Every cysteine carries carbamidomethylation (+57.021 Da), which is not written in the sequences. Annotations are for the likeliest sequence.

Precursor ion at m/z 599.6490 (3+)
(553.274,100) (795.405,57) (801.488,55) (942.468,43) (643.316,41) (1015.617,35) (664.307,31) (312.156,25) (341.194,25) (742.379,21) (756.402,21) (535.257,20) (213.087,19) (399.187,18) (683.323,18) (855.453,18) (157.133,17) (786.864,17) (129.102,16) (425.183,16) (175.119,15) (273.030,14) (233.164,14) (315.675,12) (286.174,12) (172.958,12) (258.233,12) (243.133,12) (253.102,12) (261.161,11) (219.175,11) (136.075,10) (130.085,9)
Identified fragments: 341.194: y3; 553.274: y5; 795.405: y7; 942.468: y8; 643.316: b6; 756.402: b7; 855.453: b8; 129.102: y1-H2O; 130.085: y1-NH3; 664.307: y6-H2O; 213.087: internal PD; 233.164: internal FI-CO; 243.133: internal IE; 261.161: internal FI; 312.156: internal PDV; 399.187: internal PDVS
Assignment: IPDVSMLVFIEPN[Deamidated]GHK - 85%
Elemental formula: C82H129N19O24S
Precursor mass error: +4.1 ppm
Matched intensity: 60%
Bond coverage: 6 of 15
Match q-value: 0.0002
From protein: PTS system, glucose subfamily, IIA component (ptbA, B0MHY1)
Protein positions: 125-140
Measured neutral mass: 1795.925 Da
Stretches of unproven order: I1-M6, I10-E11, P12-N13, G14-K16

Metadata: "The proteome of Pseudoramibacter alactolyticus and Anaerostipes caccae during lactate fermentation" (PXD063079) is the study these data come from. Species listed for the study: Anaerostipes caccae and Pseudoramibacter alactolyticus. Sample conditions: material: cells; time: mid-exponential phase. The enzyme used for digestion was trypsin. MS2 spectra: HCD, acquired on Q Exactive.